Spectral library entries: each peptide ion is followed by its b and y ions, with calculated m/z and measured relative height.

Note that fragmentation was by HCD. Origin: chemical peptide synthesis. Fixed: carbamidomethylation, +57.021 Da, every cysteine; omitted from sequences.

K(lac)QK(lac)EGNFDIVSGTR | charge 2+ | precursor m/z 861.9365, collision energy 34
[175.119]=36 (y1)
[329.182]=54 (b2)
[333.188]=18 (y3)
[420.220]=42 (y4)
[519.289]=32 (y5)
[529.298]=39 (b3)
[632.373]=40 (y6)
[658.341]=8 (b4)
[747.400]=23 (y7)
[894.468]=20 (y8)
[1008.511]=13 (y9)
[1065.532]=80 (y10)
[1194.575]=64 (y11)
[1394.691]=100 (y12)
[1522.750]=7 (y13)

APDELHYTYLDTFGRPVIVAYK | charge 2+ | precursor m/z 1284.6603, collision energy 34
[147.113]=13 (y1)
[169.097]=7 (b2)
[284.124]=27 (b3)
[310.176]=19 (y2)
[381.213]=15 (y3)
[413.167]=54 (b4)
[480.282]=15 (y4)
[526.251]=31 (b5)
[593.366]=8 (y5)
[663.310]=100 (b6)
[789.487]=20 (y7)
[826.373]=56 (b7)
[927.421]=18 (b8)
[988.481]=14 (b17^2)
[1002.609]=16 (y9)
[1022.039]=22 (y17^2)
[1045.023]=8 (b18^2)
[1090.484]=12 (b9)
[1094.557]=15 (b19^2)
[1130.076]=24 (b20^2)
[1149.678]=16 (y10)
[1203.568]=10 (b10)
[1211.608]=8 (b21^2)
[1249.142]=5 (y21^2)
[1250.726]=70 (y11)
[1318.595]=11 (b11)
[1365.753]=30 (y12)
[1478.837]=31 (y13)
[1641.900]=43 (y14)
[1742.948]=66 (y15)
[1906.011]=56 (y16)

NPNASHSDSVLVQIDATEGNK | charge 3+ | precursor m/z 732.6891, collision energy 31
[147.113]=37 (y1)
[212.103]=10 (b2)
[261.156]=5 (y2)
[318.177]=15 (y3)
[326.146]=1 (b3)
[447.220]=11 (y4)
[455.686]=13 (b9^2)
[484.215]=1 (b5)
[505.220]=22 (b10^2)
[548.267]=20 (y5)
[561.762]=15 (b11^2)
[611.297]=12 (b12^2)
[619.305]=19 (y6)
[621.274]=1 (b6)
[675.326]=3 (b13^2)
[708.306]=3 (b7)
[731.868]=1 (b14^2)
[734.332]=100 (y7)
[788.397]=1 (y15^2)
[789.381]=1 (b15^2)
[847.416]=45 (y8)
[900.442]=1 (y17^2)
[910.365]=21 (b9)
[975.474]=28 (y9)
[992.982]=6 (y19^2)
[1009.433]=32 (b10)
[1074.543]=15 (y10)
[1122.517]=24 (b11)
[1187.627]=6 (y11)
[1221.586]=6 (b12)
[1349.644]=1 (b13)

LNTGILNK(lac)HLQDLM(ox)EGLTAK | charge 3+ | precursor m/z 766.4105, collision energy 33
[147.113]=30 (y1)
[218.150]=14 (y2)
[228.134]=76 (b2)
[319.198]=18 (y3)
[329.182]=10 (b3)
[386.203]=7 (b4)
[489.303]=16 (y5)
[618.346]=8 (y6)
[686.350]=7 (y12^2)
[765.381]=6 (y7)
[786.409]=9 (y13^2)
[878.465]=11 (y8)
[899.972]=42 (y15^2)
[904.964]=18 (b15^2)
[956.514]=9 (y16^2)
[985.025]=23 (y17^2)
[993.492]=13 (y9)
[1035.549]=24 (y18^2)
[1040.541]=11 (b18^2)
[1092.570]=100 (y19^2)
[1121.551]=18 (y10)
[1234.635]=18 (y11)
[1371.694]=17 (y12)

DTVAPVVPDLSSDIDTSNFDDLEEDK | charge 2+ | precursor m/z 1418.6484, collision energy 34
[147.113]=17 (y1)
[217.082]=31 (b2)
[262.140]=12 (y2)
[316.150]=100 (b3)
[387.187]=83 (b4)
[391.182]=22 (y3)
[484.240]=23 (b5)
[520.225]=24 (y4)
[583.309]=24 (b6)
[633.309]=24 (y5)
[748.336]=19 (y6)
[1124.474]=16 (y9)
[1211.506]=21 (y10)
[1312.554]=36 (y11)
[1427.581]=46 (y12)
[1540.665]=18 (y13)

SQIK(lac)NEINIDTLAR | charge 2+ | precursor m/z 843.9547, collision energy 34
[175.119]=37 (y1)
[216.098]=100 (b2)
[246.156]=8 (y2)
[329.182]=20 (b3)
[359.240]=5 (y3)
[460.288]=30 (y4)
[529.298]=7 (b4)
[575.315]=21 (y5)
[688.399]=10 (y6)
[772.384]=3 (b6)
[802.442]=47 (y7)
[915.526]=42 (y8)
[1044.568]=40 (y9)
[1158.611]=88 (y10)
[1358.727]=58 (y11)
[1471.812]=22 (y12)

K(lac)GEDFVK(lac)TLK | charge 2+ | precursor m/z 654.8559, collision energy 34
[147.113]=37 (y1)
[258.145]=43 (b2)
[260.197]=22 (y2)
[361.245]=42 (y3)
[387.187]=40 (b3)
[502.214]=18 (b4)
[561.361]=45 (y4)
[649.283]=8 (b5)
[660.429]=24 (y5)
[748.351]=7 (b6)
[807.497]=31 (y6)
[922.524]=46 (y7)
[1051.567]=41 (y8)
[1108.589]=100 (y9)

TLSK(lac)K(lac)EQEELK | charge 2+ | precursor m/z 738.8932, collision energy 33
[147.113]=32 (y1)
[215.139]=45 (b2)
[260.197]=25 (y2)
[302.171]=7 (b3)
[389.239]=9 (y3)
[502.287]=4 (b4)
[518.282]=17 (y4)
[588.311]=12 (y8^2)
[631.827]=8 (y9^2)
[646.341]=20 (y5)
[775.383]=56 (y6)
[831.446]=3 (b6)
[975.499]=100 (y7)
[1175.615]=25 (y8)
[1262.647]=98 (y9)

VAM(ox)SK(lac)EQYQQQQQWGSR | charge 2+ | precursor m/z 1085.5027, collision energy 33
[171.113]=20 (b2)
[175.119]=45 (y1)
[262.151]=27 (y2)
[318.148]=38 (b3)
[319.172]=100 (y3)
[505.252]=93 (y4)
[633.310]=64 (y5)
[761.369]=61 (y6)
[889.427]=59 (y7)
[1000.450]=26 (y15^2)
[1017.486]=70 (y8)
[1145.545]=85 (y9)
[1308.608]=92 (y10)
[1436.667]=74 (y11)
[1565.709]=66 (y12)
[1852.857]=27 (y14)

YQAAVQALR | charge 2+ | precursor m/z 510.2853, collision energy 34
[175.119]=100 (y1)
[288.203]=6 (y2)
[292.129]=20 (b2)
[359.240]=4 (y3)
[363.166]=4 (b3)
[487.299]=10 (y4)
[586.367]=10 (y5)
[657.404]=21 (y6)
[661.330]=52 (b6)
[728.441]=74 (y7)
[856.500]=6 (y8)

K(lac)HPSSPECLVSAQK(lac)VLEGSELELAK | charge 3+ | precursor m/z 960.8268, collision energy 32
[147.113]=87 (y1)
[218.150]=69 (y2)
[331.234]=33 (y3)
[338.182]=84 (b2)
[418.201]=2 (b7^2)
[488.253]=21 (y9^2)
[522.267]=3 (b4)
[554.758]=7 (b9^2)
[573.361]=14 (y5)
[609.299]=43 (b5)
[702.403]=19 (y6)
[758.417]=7 (y13^2)
[789.435]=23 (y7)
[846.457]=100 (y8)
[886.986]=11 (y16^2)
[975.499]=71 (y9)
[1088.064]=25 (y19^2)
[1088.583]=79 (y10)
[1187.652]=64 (y11)
[1211.102]=16 (b21^2)
[1294.610]=41 (b11)
[1365.647]=17 (b12)
[1387.768]=26 (y12)
[1493.705]=2 (b13)
[1515.826]=11 (y13)
[1673.896]=15 (y15)

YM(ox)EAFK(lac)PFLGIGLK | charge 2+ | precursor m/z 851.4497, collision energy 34
[147.113]=17 (y1)
[260.197]=8 (y2)
[311.106]=43 (b2)
[317.218]=22 (y3)
[374.242]=2 (y7^2)
[430.302]=9 (y4)
[440.149]=29 (b3)
[487.324]=29 (y5)
[511.186]=13 (b4)
[600.408]=21 (y6)
[747.476]=6 (y7)
[844.529]=100 (y8)
[1044.645]=20 (y9)
[1191.714]=17 (y10)
[1262.751]=13 (y11)
[1391.793]=16 (y12)

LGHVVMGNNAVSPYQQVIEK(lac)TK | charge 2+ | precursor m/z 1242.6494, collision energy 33
[248.160]=20 (y2)
[308.172]=100 (b3)
[407.240]=56 (b4)
[506.309]=49 (b5)
[577.319]=29 (y4)
[637.349]=32 (b6)
[993.493]=21 (b10)
[1092.562]=30 (b11)
[1305.705]=24 (y10)
[1392.737]=23 (y11)

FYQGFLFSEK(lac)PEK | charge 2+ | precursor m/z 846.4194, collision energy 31
[147.113]=22 (y1)
[311.139]=28 (b2)
[373.208]=100 (y3)
[395.203]=2 (y6^2)
[439.198]=10 (b3)
[496.219]=13 (b4)
[573.324]=43 (y4)
[627.324]=1 (y10^2)
[643.287]=15 (b5)
[660.319]=1 (b10^2)
[691.354]=2 (y11^2)
[702.367]=13 (y5)
[773.367]=1 (b12^2)
[789.399]=55 (y6)
[903.440]=1 (b7)
[936.467]=46 (y7)
[1049.551]=29 (y8)
[1119.515]=3 (b9)
[1196.620]=8 (y9)
[1253.641]=49 (y10)
[1319.631]=2 (b10)
[1381.700]=13 (y11)